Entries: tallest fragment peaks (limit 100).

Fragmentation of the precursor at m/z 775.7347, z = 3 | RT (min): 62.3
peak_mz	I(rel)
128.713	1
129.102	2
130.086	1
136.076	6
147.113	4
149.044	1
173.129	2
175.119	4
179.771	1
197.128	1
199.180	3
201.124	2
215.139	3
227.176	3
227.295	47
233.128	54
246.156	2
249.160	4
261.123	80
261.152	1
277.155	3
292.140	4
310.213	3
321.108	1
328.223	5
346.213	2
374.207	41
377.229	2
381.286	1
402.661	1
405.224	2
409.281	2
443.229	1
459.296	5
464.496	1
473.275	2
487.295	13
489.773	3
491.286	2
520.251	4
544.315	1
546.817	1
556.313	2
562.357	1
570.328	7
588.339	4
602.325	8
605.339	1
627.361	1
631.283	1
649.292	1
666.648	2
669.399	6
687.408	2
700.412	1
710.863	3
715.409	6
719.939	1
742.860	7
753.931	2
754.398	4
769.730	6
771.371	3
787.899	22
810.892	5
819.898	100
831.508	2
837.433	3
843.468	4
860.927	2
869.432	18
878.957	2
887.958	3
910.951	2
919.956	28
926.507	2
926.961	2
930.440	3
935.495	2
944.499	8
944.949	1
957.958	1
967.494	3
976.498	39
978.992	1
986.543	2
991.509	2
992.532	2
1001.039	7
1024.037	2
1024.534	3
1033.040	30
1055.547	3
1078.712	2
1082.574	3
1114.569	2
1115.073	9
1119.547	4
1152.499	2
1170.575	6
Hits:
* PYILTVPGHLDEM[Oxidation]QLDIQAR	almost certain
Modifications: oxidation on M13 | Theoretical neutral mass: 2324.1835 Da | Error: -0.5 ppm | Intensity explained: 82% | Backbone bonds with an ion: 17 of 19 | Neutral mass: 2324.182 Da
Identified fragments: [(819.898, "y14 2+"), (261.123, "b2"), (233.128, "a2"), (374.207, "b3"), (976.498, "b17 2+"), (1033.040, "y18 2+"), (919.956, "b16 2+"), (787.899, "y14-CH4SO 2+"), (869.432, "y15 2+"), (487.295, "b4"), (602.325, "y5"), (1001.039, "y18-CH4SO 2+"), (570.328, "b5-H2O"), (742.860, "y12 2+"), (1170.575, "y10-CH4SO"), (136.076, "immonium Y"), (669.399, "b6-H2O"), (715.409, "y6"), (769.730, "prec-H2O 3+"), (810.892, "y14-H2O 2+"), (459.296, "a4"), (328.223, "ILT internal"), (520.251, "PGHLD internal"), (175.119, "y1"), (1119.547, "y9"), (843.468, "y7"), (292.140, "PGH internal"), (588.339, "b5"), (249.160, "YI-CO internal"), (754.398, "prec-CH4SO 3+"), (837.433, "y15-CH4SO 2+"), (1024.534, "y18-NH3 2+"), (710.863, "y12-CH4SO 2+"), (277.155, "YI internal"), (310.213, "ILT-H2O internal"), (1055.547, "y9-CH4SO"), (215.139, "LT internal"), (967.494, "b17-H2O 2+"), (227.176, "IL internal"), (199.180, "IL-CO internal"), (1082.574, "y19-CH4SO 2+"), (489.773, "b9 2+"), (771.371, "y13 2+"), (1114.569, "y19 2+"), (173.129, "TV-CO internal"), (405.224, "PGHL internal"), (860.927, "y15-NH3 2+"), (246.156, "y2"), (926.507, "y8-CH4SO"), (687.408, "b6"), (1024.037, "y18-H2O 2+"), (346.213, "a3"), (201.124, "TV internal"), (910.951, "b16-H2O 2+"), (491.286, "YILT internal"), (649.292, "PGHLDE internal"), (197.128, "VP internal")]

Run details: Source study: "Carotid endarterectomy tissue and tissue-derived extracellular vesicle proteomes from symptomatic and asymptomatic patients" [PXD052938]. Species sampled: Homo sapiens. Carotid endarterectomy specimens from symptomatic and asymptomatic patients were dissected into the maximally diseased plaque zone and adjacent marginal zones. Extracellular vesicles were isolated from each region and profiled by label-free proteomics alongside a subset of intact tissues. The aim is to see how the plaque vesicle proteome differs by symptom status and tissue region. The peptides result from digestion with trypsin. Instrument: Orbitrap Exploris 480, HCD.